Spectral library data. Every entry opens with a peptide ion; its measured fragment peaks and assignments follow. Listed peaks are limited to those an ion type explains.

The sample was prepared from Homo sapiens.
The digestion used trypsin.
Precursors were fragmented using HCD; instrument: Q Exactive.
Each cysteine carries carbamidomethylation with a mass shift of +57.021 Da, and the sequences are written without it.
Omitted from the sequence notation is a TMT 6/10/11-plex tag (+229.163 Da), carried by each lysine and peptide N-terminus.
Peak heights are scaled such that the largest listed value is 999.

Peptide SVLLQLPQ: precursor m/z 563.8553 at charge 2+
101.071 30 immonium Q
147.077 279 y1
211.144 28 int LP
227.103 92 y2-NH3
230.171 115 intact tag
242.150 12 int LQ
244.129 999 y2
289.208 11 a1
317.203 69 b1
357.213 30 y3
388.276 60 a2
398.261 20 b2-H2O
416.271 269 b2
501.360 72 a3
529.356 581 b3
614.446 53 a4
642.440 529 b4
742.504 134 a5
770.499 591 b5
855.587 17 a6
883.583 38 b6
Reliability: secure, 99%